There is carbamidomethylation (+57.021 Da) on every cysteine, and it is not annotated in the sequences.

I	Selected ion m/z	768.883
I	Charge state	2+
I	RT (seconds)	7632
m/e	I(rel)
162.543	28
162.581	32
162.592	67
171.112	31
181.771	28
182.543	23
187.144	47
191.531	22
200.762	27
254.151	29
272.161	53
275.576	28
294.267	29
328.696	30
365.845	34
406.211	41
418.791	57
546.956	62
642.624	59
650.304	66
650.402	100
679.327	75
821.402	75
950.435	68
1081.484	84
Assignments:
- 171.112: b2
- 254.151: b3-H2O
- 272.161: b3
- 406.211: y4
- 679.327: y7
- 821.402: y9
- 950.435: y10
- 1081.484: y11
Best match: AVTIAMEAAAMAMAGK
Conf.: 90%
Elemental formula: C64H113N17O20S3
Monoisotopic mass: 1535.7510 Da
Intensity explained: 38%
Bond coverage: 7 of 15
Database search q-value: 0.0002
Observed mass: 1535.751 Da
Stretches of unproven order: A1-V2, I4-A5, A10-A12, M13-K16

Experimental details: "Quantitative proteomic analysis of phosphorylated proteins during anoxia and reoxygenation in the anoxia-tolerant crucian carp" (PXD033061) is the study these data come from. Species: Carassius carassius. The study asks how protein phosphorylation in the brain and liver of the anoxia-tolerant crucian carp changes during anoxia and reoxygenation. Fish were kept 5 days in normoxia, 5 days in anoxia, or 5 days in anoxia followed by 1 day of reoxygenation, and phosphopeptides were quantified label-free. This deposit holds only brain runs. The sample: material: brain; extract: phosphopeptides (TiO2 enrichment). Proteins were subjected to digestion with trypsin. Acquired on Q Exactive.